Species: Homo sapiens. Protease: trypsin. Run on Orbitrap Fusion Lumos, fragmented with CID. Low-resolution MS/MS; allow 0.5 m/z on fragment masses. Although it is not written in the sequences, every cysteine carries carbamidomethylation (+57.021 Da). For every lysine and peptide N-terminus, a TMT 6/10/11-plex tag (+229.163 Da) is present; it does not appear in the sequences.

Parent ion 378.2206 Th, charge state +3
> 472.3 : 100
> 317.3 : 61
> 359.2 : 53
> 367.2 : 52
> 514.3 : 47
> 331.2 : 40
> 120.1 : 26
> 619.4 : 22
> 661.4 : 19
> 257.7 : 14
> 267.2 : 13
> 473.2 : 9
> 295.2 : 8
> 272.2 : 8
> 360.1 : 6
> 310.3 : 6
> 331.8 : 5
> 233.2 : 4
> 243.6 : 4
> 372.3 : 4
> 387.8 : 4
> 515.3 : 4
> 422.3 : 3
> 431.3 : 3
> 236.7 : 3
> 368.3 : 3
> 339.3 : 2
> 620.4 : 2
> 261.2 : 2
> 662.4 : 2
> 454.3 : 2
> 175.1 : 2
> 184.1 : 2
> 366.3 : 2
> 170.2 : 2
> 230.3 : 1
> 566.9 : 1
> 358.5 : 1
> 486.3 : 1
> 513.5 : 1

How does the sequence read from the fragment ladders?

A precursor at m/z 378.2206 with charge 3+ means a neutral mass of 1131.640 Da.

y ladder as read from the C-terminus, with water plus a proton (19.018) as the base:
y2 272.2: +253.2 = maybe P + R; order not shown
y3 359.2: +87.0 = S
y4 472.3: +113.1 = L/I
y5 619.4: +147.1 = F
Beyond the last y ion, up to the whole peptide (MH+): 513.2 = maybe F + H, or H + M(+15.99), or Q + R, after taking off the terminal +229.16; order not shown

b-ion series, N-terminus onward, starting at 1.007 (a proton):
b1 367.2: +366.2 = H with the terminal +229.16
b2 514.3: +147.1 = F
b3 661.4: +147.1 = F

Reading, N- to C-terminus: HFFLS<253.2> (unresolved stretches are given as masses). Mass does not tell L from I, so L stands for either.

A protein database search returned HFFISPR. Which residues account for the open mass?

253.2 = PR (calculated 253.154)
Total: 1131.639 Da calculated, 1131.640 Da from the precursor.

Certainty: secure
Peak annotations:
- imm. F, 120.1
- y4^2, 236.7
- b2^2, 257.7
- y2, 272.2
- y5^2, 310.3
- b3^2, 331.2
- a1, 339.3
- y3, 359.2
- y3 13C, 360.1
- b1, 367.2
- b1 13C, 368.3
- b4^2, 387.8
- b5-H2O^2, 422.3
- b5^2, 431.3
- y4, 472.3
- y4 13C, 473.2
- b2, 514.3
- b2 13C, 515.3
- y5, 619.4
- y5 13C, 620.4
- b3, 661.4
- b3 13C, 662.4